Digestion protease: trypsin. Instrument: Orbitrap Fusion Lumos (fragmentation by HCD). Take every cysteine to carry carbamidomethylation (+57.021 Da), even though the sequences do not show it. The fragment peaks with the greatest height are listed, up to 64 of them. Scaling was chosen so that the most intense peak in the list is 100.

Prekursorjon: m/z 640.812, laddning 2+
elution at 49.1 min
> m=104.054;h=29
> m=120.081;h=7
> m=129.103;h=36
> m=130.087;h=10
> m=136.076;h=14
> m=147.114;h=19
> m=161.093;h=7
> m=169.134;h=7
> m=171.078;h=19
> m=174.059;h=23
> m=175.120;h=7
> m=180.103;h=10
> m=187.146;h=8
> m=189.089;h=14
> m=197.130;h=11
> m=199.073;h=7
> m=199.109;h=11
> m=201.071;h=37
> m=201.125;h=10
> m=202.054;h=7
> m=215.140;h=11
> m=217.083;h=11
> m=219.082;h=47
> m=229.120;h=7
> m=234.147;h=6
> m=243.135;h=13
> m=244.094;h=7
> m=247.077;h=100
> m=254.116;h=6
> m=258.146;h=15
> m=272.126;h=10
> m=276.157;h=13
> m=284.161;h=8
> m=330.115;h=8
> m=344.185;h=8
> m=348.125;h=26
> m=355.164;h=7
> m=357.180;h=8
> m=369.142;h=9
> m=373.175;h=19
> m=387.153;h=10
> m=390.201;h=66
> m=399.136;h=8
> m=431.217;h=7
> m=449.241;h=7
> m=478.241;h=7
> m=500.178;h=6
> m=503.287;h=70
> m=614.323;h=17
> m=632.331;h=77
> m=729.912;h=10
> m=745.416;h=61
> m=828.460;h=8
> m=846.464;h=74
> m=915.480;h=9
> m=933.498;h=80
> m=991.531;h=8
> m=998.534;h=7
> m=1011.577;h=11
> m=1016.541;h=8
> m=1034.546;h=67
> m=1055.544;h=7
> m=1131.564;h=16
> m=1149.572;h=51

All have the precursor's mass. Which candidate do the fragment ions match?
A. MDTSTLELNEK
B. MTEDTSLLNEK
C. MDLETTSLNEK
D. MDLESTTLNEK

A, namely MDTSTLELNEK.

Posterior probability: 99%
Peak identities:
- b2+, 247.077
- y8+, 933.498
- y5+, 632.331
- y7+, 846.464
- y4+, 503.287
- y9+, 1034.546
- y3+, 390.201
- y6+, 745.416
- y10+, 1149.572
- a2+, 219.082
- y1-H2O+, 129.103
- immonium M, 104.054
- b3+, 348.125
- y3-NH3+, 373.175
- int(TS-H2O), 171.078
- y1+, 147.114
- y5-H2O+, 614.323
- y10-H2O+, 1131.564
- y2-H2O+, 258.146
- int(TS), 189.089
- int(LE), 243.135
- y2+, 276.157
- int(DT), 217.083
- int(TL), 215.140
- int(TL-H2O), 197.130
- y1-NH3+, 130.087
- y8-H2O+, 915.480
- b3-H2O+, 330.115
- int(ELN), 357.180
- int(TL-CO), 187.146
- y7-H2O+, 828.460
- int(TLE), 344.185
- y9-H2O+, 1016.541
- int(TS-CO), 161.093
- int(NE), 244.094
- int(STLE), 431.217
- int(DT-H2O), 199.073